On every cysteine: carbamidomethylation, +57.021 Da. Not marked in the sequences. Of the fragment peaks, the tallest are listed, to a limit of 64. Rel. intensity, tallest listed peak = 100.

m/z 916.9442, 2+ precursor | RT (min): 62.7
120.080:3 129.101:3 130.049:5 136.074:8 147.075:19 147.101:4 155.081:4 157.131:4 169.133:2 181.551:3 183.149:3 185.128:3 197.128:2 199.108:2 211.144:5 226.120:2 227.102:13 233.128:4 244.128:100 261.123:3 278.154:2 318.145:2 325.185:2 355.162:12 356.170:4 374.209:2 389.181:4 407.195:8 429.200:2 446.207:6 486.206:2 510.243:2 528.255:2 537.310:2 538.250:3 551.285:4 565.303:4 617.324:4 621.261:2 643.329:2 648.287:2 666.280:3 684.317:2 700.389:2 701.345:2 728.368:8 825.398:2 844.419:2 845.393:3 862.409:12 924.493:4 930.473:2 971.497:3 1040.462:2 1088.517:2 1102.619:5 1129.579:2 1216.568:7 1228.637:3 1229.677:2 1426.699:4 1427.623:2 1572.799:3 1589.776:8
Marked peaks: y(1) +Q 147.075, y(2) +P 244.128, y(3) +Y 407.195, y(5) +PL 617.324, y(8) +PEQ 971.497, b(6) 666.280, b(8) +PV 862.409, b(10) +PE 1088.517, b(11) +Q 1216.568, b(13) +PL 1426.699, b(14) +Y 1589.776, y(1)-NH3 130.049, y(2)-H2O 226.120, y(2)-NH3 227.102, y(3)-H2O 389.181, y(6)-NH3 728.368, b(6)-H2O 648.287, b(8)-NH3 845.393, internal GP 155.081, internal PV-CO 169.133, internal PL-CO 183.149, internal PV 197.128, internal PL 211.144, internal PY-CO 233.128, internal PY 261.123, internal YGP 318.145, internal QPV 325.185, internal PEQ 355.162, internal PLY 374.209, internal GPYQ 446.207, internal PVPEQ 551.285, Imm-Y 136.074
Best match: GYGPYQPVPEQPLYPQ
P(correct): 90%
Modified residues: none; Calculated mass: 1831.8781 Da; Share of listed intensity explained: 76%; Neutral mass: 1831.874 Da

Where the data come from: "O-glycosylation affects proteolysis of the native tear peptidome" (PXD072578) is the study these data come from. The sample analysed here came from Homo sapiens. The peptides went into the measurement without being digested by a protease. The instrument in this experiment was Orbitrap Eclipse; ions were fragmented by HCD.